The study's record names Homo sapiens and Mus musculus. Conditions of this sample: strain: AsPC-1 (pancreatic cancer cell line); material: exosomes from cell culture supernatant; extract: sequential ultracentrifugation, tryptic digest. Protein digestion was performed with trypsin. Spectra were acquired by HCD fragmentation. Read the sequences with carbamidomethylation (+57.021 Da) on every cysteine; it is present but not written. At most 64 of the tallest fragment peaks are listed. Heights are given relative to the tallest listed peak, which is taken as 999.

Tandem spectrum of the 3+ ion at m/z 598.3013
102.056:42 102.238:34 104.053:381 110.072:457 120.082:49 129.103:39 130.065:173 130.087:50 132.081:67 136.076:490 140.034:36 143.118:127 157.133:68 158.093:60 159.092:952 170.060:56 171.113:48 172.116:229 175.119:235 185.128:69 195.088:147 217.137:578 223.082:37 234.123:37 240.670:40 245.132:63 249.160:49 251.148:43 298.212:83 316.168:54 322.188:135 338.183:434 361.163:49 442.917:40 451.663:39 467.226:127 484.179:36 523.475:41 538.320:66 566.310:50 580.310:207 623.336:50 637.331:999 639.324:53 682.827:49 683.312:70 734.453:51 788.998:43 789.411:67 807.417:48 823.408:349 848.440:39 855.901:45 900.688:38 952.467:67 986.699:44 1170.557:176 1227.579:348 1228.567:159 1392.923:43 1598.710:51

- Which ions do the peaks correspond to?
  175.119	y1
338.183	y2
467.226	y3
580.310	y4
637.331	y5
823.408	y6
1170.557	y9
1227.579	y10
682.827	y11^2+
245.132	b2
316.168	b3
566.310	b5
623.336	b6
807.417	b8
158.093	y1-17
789.411	b8-18
952.467	b9-18
217.137	a2
538.320	a5
143.118	int. GL-28
157.133	int. LA-28
171.113	int. GL
185.128	int. LA
195.088	int. HG
251.148	int. LH
298.212	int. LAL
322.188	int. ALH
102.056	imm(E)
104.053	imm(M)
110.072	imm(H)
136.076	imm(Y)
159.092	imm(W)

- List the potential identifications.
  MLALHGPSYWGLEYR
Chance of being right: 0.99

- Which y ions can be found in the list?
  y1, y2, y3, y4, y5, y6, y9, y10 and y11.

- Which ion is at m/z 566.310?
  The signal at m/z 566.310 is annotated b5: the first 5 residues (MLALH), charge 1+.

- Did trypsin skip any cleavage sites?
  There are none.

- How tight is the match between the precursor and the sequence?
  Calculated m/z 598.2995 implies an error of +3.0 ppm.